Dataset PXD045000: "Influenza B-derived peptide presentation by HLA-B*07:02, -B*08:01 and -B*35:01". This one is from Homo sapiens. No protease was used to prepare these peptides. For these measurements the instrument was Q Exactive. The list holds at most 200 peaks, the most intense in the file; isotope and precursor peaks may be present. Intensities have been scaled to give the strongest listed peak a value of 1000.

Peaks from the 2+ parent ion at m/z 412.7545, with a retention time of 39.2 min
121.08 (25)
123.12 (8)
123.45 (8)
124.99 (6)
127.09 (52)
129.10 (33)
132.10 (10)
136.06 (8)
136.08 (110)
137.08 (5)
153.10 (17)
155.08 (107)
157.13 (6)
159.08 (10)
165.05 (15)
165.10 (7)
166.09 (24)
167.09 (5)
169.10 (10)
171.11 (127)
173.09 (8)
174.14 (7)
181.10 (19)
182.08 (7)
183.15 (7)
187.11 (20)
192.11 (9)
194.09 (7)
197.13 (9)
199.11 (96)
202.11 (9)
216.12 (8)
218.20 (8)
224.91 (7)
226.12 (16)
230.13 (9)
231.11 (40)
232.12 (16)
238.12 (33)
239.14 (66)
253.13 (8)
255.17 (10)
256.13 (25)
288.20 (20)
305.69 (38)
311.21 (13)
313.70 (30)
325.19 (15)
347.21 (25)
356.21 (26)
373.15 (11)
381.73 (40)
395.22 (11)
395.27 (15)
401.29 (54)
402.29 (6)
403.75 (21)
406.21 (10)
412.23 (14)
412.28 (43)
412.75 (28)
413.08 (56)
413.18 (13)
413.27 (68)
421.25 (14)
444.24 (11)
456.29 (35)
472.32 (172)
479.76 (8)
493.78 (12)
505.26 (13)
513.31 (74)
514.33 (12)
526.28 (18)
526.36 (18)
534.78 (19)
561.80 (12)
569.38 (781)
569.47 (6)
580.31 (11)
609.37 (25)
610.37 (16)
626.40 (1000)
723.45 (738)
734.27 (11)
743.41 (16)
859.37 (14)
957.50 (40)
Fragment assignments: 127.09 int(PG-CO); 132.10 y1; 155.08 int(PG); 169.10 int(PA); 171.11 a2; 181.10 b2-H2O; 199.11 b2; 226.12 int(GPA); 238.12 b3-H2O; 256.13 b3; 288.20 y2; 313.70 y6++; 347.21 b7++; 401.29 y3; 402.29 y3 isotope; 403.75 prec-H2O++; 406.21 b5-H2O; 412.75 prec++; 472.32 y4; 569.38 y5; 609.37 y6-NH3; 626.40 y6; 723.45 y7
Potential peptides: {"TPGPAIRL": 0.99}
Elemental formula: C37H65N11O10
Precursor mass error: +3.5 ppm
Matched intensity: 73%
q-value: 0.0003
Protein: Auxilin (DNAJC6, O75061)
Position in protein: 187-194
Species: Homo sapiens
Precursor neutral mass: 823.494 Da
Residues the ladder does not order: none